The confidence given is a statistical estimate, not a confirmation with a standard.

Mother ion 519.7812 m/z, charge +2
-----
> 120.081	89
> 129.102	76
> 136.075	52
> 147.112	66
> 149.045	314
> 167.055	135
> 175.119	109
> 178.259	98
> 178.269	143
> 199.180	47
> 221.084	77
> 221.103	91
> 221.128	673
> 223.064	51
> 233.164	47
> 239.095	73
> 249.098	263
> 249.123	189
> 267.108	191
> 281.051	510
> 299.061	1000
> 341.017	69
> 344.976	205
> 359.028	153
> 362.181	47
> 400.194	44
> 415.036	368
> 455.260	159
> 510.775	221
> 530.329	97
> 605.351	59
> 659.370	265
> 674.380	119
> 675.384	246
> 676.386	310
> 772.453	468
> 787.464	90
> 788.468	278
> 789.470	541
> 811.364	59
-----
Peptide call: EHIEELLR
Est. probability: 0.99
Chemical formula: C45H75N13O15; Mass error: -2.6 ppm; Explained intensity: 22%; Bonds covered: 5 of 7; Precursor neutral mass: 1037.548 Da
Ions assigned: 175.119 is y1; 249.098 is b2-H2O; 267.108 is b2; 362.181 is b3-H2O; 455.260 is y7++; 510.775 is parent-H2O++; 530.329 is y4; 659.370 is y5; 772.453 is y6

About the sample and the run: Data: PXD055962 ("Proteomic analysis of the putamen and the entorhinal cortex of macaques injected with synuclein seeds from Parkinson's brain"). Digestion was done with trypsin. Acquisition: HCD on Orbitrap Fusion Lumos.